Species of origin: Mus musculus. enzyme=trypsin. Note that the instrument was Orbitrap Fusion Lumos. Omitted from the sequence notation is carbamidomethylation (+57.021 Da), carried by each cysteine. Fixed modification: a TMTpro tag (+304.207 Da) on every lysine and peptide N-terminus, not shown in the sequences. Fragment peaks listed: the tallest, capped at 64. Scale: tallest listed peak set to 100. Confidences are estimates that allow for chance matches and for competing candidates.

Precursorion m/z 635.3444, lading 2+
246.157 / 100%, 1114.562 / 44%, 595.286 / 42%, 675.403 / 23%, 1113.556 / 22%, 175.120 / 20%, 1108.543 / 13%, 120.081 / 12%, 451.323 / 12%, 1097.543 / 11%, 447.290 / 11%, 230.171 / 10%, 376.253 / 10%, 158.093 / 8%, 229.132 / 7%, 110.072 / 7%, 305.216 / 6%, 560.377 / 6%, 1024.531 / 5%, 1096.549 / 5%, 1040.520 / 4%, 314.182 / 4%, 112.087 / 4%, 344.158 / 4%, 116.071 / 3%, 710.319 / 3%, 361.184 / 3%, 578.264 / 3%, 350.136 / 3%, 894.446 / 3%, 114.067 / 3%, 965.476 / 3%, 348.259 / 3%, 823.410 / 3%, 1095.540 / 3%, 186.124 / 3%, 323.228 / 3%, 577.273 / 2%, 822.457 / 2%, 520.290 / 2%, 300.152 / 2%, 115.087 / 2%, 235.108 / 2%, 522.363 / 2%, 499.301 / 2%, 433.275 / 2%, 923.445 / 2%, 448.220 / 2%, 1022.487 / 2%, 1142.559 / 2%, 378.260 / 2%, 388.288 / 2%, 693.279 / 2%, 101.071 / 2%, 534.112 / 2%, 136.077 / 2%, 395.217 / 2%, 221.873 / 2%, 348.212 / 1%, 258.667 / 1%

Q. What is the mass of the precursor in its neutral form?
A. The value is 1268.674 Da, the product of (m/z − 1.00728) and 2.

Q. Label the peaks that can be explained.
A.
- 246.16: y2
- 595.29: y5
- 675.40: b4
- 175.12: y1
- 120.08: immonium F
- 447.29: b2
- 376.25: b1
- 158.09: y1-NH3
- 229.13: y2-NH3
- 305.22: intact tag
- 560.38: b3
- 1024.53: b7
- 112.09: immonium R-NH3
- 344.16: y3-NH3
- 710.32: y6
- 361.18: y3
- 578.26: y5-NH3
- 350.14: int. DFS
- 894.45: y8
- 348.26: a1
- 577.27: y5-H2O
- 235.11: int. FS
- 448.22: y4
- 693.28: y6-NH3

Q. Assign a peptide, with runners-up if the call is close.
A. AALDFSDAR (0.99)

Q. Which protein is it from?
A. Ryanodine receptor 2 (Ryr2, E9Q401), residues 4674 to 4682.

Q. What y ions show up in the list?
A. y1, y2, y3, y4, y5, y6 and y8.

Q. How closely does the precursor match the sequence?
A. Theoretical m/z 635.3416; mass error +4.5 ppm.